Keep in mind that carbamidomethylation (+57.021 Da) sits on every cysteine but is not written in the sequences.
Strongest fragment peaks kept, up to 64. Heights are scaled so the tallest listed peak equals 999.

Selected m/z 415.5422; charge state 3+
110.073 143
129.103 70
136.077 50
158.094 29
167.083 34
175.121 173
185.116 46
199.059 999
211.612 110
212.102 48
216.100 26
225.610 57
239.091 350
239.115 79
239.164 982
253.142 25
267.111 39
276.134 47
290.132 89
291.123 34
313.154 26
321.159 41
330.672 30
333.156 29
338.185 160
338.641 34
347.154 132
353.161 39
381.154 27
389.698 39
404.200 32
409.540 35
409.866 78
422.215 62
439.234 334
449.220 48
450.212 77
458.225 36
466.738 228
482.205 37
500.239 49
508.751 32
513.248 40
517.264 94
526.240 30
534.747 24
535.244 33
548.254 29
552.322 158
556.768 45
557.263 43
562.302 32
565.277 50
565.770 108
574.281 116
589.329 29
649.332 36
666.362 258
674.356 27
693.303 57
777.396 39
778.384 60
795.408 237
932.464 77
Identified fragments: 110.07 (imm. H), 136.08 (imm. Y), 158.09 (y1-NH3), 175.12 (y1), 212.10 (b2), 216.10 (int. NT), 225.61 (b4 2+), 239.12 (int. TH), 267.11 (int. HE), 290.13 (b5 2+), 313.15 (b3), 321.16 (y2-NH3), 338.19 (y2), 338.64 (b6-NH3 2+), 347.15 (b6 2+), 353.16 (int. NTH), 381.15 (int. HEN), 389.70 (y6-NH3 2+), 409.54 (precursor-H2O 3+), 409.87 (precursor-NH3 3+), 439.23 (y3), 450.21 (b4), 458.23 (y7-NH3 2+), 466.74 (y7 2+), 482.21 (int. NTHE), 508.75 (y8-NH3 2+), 517.26 (y8 2+), 552.32 (y4), 565.28 (y9-H2O 2+), 565.77 (y9-NH3 2+), 574.28 (y9 2+), 649.33 (y5-NH3), 666.36 (y5), 693.30 (b6), 777.40 (y6-H2O), 778.38 (y6-NH3), 795.41 (y6), 932.46 (y7)
Best hit: PNTHENLTYR
How sure: almost certain
PTMs: none
Precursor mass error: +8.2 ppm
Intensity explained: 51%
Bond coverage: 9 of 9
Source protein: Plectin (PLEC, Q15149)
Precursor neutral mass: 1243.605 Da
Order not fixed by the main ion series: none

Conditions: The sample derives from Homo sapiens. The spectra were recorded with HCD fragmentation.